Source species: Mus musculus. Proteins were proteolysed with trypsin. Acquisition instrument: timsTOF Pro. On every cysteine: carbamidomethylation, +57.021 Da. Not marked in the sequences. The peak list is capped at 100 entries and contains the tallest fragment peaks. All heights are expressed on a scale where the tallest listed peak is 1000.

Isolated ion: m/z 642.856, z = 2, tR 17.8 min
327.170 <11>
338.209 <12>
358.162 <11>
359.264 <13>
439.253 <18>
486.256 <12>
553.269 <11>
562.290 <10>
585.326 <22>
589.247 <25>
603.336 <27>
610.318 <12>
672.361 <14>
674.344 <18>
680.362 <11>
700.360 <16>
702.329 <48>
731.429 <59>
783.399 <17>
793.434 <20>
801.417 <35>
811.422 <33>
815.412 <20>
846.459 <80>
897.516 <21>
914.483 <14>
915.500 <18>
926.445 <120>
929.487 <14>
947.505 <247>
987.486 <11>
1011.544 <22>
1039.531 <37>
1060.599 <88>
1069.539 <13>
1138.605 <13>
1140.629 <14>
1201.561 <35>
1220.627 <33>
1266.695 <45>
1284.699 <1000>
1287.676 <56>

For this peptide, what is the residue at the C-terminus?
Lysine, written K.

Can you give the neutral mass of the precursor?
The value is 1283.697 Da, the product of (m/z − 1.00728) and 2.

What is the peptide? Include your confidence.
[Gln->pyro-Glu]-QIITDKEDLVK
Estimated confidence: 99%
Alternatives: n/a

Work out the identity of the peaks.
359.264 [y3+] | 603.336 [y5+] | 731.429 [y6+] | 846.459 [y7+] | 947.505 [y8+] | 1060.599 [y9+] | 338.209 [b3+] | 439.253 [b4+] | 811.422 [b7+] | 926.445 [b8+] | 1039.531 [b9+] | 1138.605 [b10+] | 585.326 [y5-H2O+] | 929.487 [y8-H2O+] | 1011.544 [a9+] | 1284.699 [parent+] | 358.162 [EDL internal] | 486.256 [KEDL internal]

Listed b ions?
b3, b4, b7, b8, b9 and b10.

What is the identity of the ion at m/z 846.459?
Peak m/z 846.459 -> y7+: the last 7 residues (DKEDLVK), charge 1+.